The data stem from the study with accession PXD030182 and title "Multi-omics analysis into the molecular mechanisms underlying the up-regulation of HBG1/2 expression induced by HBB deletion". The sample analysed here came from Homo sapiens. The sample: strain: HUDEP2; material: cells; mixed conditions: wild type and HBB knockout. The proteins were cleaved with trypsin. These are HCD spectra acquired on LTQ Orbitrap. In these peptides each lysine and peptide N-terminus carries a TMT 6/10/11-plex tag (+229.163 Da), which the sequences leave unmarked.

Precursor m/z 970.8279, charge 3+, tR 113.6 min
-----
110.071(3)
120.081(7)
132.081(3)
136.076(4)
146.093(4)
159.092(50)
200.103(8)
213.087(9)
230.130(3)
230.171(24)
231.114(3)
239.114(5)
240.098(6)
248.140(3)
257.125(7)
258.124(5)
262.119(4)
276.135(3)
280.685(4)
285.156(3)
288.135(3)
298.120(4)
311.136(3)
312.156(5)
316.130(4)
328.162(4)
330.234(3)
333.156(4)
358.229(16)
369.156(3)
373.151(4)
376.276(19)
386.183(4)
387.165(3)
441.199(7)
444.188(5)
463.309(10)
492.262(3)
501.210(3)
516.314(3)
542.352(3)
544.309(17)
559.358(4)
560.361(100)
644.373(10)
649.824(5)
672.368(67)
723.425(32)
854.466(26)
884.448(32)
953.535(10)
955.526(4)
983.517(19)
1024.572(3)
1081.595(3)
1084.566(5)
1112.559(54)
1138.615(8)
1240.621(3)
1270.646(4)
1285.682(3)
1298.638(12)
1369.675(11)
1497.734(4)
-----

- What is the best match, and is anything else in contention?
  QWQPDVEWAQQFGGAVMYPSK
Reliability: high

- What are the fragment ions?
    376.276 y1
  463.309 y2
  560.361 y3
  280.685 y3++
  723.425 y4
  854.466 y5
  953.535 y6
  1024.572 y7
  1081.595 y8
  1138.615 y9
  1285.682 y10
  358.229 b1
  544.309 b2
  672.368 b3
  884.448 b5
  983.517 b6
  1112.559 b7
  1298.638 b8
  1369.675 b9
  1497.734 b10
  542.352 y3-H2O
  330.234 a1
  516.314 a2
  644.373 a3
  955.526 a6
  1084.566 a7
  1270.646 a8
  200.103 internal AQ
  213.087 internal PD
  230.130 internal WA-CO
  231.114 internal VM
  248.140 internal QF-CO
  257.125 internal QQ
  258.124 internal WA
  262.119 internal FGG
  276.135 internal QF
  285.156 internal GGAV
  288.135 internal EW-CO
  298.120 internal EW-H2O
  312.156 internal PDV
  316.130 internal EW
  328.162 internal AQQ
  333.156 internal QFG
  369.156 internal EWA-H2O
  386.183 internal WAQ
  387.165 internal EWA
  441.199 internal PDVE
  120.081 imm. F
  136.076 imm. Y
  159.092 imm. W
  230.171 whole tag

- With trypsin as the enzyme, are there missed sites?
  The peptide contains none.

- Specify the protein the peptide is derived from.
  NADH dehydrogenase [ubiquinone] iron-sulfur protein 2, mitochondrial (NDUFS2, O75306), residues 36 to 56.

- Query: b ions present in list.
  b1, b2, b3, b5, b6, b7, b8, b9 and b10.

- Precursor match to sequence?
  The calculated m/z equals 970.8265; accordingly, the error equals +1.5 ppm.